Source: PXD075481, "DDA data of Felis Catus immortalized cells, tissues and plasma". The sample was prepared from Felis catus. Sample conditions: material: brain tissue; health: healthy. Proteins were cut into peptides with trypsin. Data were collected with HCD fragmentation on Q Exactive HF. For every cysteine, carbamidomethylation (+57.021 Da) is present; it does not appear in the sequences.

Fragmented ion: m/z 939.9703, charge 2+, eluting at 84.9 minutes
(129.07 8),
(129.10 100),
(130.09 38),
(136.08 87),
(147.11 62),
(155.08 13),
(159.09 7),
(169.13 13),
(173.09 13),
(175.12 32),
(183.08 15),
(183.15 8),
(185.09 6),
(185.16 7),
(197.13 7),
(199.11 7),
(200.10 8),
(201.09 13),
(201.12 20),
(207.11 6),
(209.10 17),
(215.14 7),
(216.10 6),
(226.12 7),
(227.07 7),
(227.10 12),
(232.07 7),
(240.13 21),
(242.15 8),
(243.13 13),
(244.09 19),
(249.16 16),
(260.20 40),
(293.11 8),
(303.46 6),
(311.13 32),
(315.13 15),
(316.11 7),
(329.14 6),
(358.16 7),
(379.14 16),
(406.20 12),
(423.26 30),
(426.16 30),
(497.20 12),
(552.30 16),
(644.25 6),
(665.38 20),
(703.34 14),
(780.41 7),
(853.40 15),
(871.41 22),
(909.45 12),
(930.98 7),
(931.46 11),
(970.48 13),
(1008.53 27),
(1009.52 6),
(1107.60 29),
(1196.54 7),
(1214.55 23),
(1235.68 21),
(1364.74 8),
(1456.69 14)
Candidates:
  EAQDAEKVVEDIEYLK 99%
Modifications: none
Calculated mass: 1877.9258 Da
Mass error: +0.1 ppm
Share of listed intensity explained: 76%
Bonds covered: 13 of 15
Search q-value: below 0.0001
From protein: NADH dehydrogenase [ubiquinone] 1 alpha subcomplex subunit 10, mitochondrial (NDUFA10, A0ABI7X5N5)
Species: Felis catus
Neutral mass: 1877.926 Da
Fragment ions:
(129.07 8) ?,
(129.10 100) y1-H2O,
(130.09 38) y1-NH3,
(136.08 87) Imm-Y,
(147.11 62) y1,
(155.08 13) ?,
(159.09 7) ?,
(169.13 13) ?,
(173.09 13) a2,
(175.12 32) ?,
(183.08 15) b2-H2O,
(183.15 8) ?,
(185.09 6) ?,
(185.16 7) ?,
(197.13 7) ?,
(199.11 7) ?,
(200.10 8) int. AQ,
(201.09 13) b2,
(201.12 20) ?,
(207.11 6) ?,
(209.10 17) ?,
(215.14 7) int. IE-CO,
(216.10 6) int. QD-CO,
(226.12 7) ?,
(227.07 7) ?,
(227.10 12) ?,
(232.07 7) ?,
(240.13 21) ?,
(242.15 8) ?,
(243.13 13) int. IE,
(244.09 19) int. QD,
(249.16 16) ?,
(260.20 40) y2,
(293.11 8) int. EY,
(303.46 6) ?,
(311.13 32) b3-H2O,
(315.13 15) int. AQD,
(316.11 7) int. DAE,
(329.14 6) b3,
(358.16 7) int. EDI,
(379.14 16) ?,
(406.20 12) int. IEY,
(423.26 30) y3,
(426.16 30) b4-H2O,
(497.20 12) b5-H2O,
(552.30 16) y4,
(644.25 6) b6,
(665.38 20) y5,
(703.34 14) ?,
(780.41 7) y6,
(853.40 15) b8-H2O,
(871.41 22) b8,
(909.45 12) y7,
(930.98 7) prec-H2O^2,
(931.46 11) prec-NH3^2,
(970.48 13) b9,
(1008.53 27) y8,
(1009.52 6) ?,
(1107.60 29) y9,
(1196.54 7) b11-H2O,
(1214.55 23) b11,
(1235.68 21) y10,
(1364.74 8) y11,
(1456.69 14) b13